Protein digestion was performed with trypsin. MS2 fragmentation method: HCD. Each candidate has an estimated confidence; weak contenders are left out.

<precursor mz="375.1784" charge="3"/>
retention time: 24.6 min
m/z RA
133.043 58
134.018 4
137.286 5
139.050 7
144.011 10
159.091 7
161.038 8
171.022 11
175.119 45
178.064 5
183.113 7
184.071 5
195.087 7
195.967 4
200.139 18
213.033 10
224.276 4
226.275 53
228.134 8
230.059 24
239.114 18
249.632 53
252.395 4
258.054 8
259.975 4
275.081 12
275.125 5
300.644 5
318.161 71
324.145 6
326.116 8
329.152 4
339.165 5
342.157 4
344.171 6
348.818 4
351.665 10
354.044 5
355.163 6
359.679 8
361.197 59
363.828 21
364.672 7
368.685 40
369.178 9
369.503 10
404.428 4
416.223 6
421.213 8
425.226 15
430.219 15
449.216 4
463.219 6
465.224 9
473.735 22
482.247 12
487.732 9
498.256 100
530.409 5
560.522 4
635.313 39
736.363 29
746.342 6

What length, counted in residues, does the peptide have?
8 residues long.

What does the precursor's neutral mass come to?
1122.513 Da, found by subtracting 1.00728 from the m/z and multiplying the difference by 3.

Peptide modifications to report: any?
Yes. Modification entry: carbamidomethylation on C1.

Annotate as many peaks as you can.
y1 +R (175.119), y2 +W (361.197), y3 +H (498.256), y3 2+ (249.632), y4 +H (635.313), y4 2+ (318.161), y5 +T (736.363), y5 2+ (368.685), y6 2+ +L (425.226), y7 2+ +N (482.247), b2 +C(cam)N (275.081), y2-NH3 (344.171), y5-H2O 2+ (359.679), y6-H2O 2+ (416.223), y7-NH3 2+ (473.735), b2-NH3 (258.054), a1 (133.043), p-H2O 3+ (369.178), p-NH3 3+ (369.503), internal-NL-CO (200.139), internal-NL (228.134), internal-TH (239.114), internal-HH (275.125), internal-HW (324.145), imm W (159.091)

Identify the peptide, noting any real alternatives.
1) C(cam)NLTHHWR	0.99